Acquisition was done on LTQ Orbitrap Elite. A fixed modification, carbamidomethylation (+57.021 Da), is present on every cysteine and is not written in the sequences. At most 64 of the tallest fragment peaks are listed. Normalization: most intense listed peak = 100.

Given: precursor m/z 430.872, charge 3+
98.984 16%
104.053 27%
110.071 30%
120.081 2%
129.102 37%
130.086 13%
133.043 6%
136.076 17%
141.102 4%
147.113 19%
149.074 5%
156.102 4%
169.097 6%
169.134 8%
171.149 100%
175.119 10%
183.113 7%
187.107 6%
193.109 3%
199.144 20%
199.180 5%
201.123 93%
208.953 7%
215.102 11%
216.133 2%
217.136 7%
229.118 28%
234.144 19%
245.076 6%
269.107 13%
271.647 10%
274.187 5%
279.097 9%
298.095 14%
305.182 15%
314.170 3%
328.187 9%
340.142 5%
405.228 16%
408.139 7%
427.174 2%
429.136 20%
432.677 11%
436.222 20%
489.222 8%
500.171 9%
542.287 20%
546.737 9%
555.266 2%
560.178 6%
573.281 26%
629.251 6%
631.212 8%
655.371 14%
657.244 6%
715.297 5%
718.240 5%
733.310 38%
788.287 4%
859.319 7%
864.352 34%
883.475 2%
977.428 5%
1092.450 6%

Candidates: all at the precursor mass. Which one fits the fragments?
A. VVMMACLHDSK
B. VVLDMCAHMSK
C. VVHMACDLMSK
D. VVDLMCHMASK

Answer: D

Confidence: high
Interpreted peaks: 104.053 imm(M), 110.071 imm(H), 129.102 y1-H2O, 130.086 y1-NH3, 133.043 imm(C(cam)), 147.113 y1, 171.149 a2, 187.107 internal VD-CO, 199.144 b2, 201.123 internal DL-CO, 215.102 internal VD, 216.133 y2-H2O, 229.118 internal DL, 234.144 y2, 269.107 internal HM, 298.095 internal CH, 305.182 y3, 314.170 b3, 328.187 internal VDL, 340.142 internal HMA, 427.174 internal HMAS, 429.136 internal MCH, 432.677 y7++, 436.222 y4, 489.222 y8++, 500.171 internal CHMA, 546.737 y9++, 555.266 y5-H2O, 560.178 internal MCHM, 573.281 y5, 715.297 y6-H2O, 733.310 y6, 864.352 y7, 977.428 y8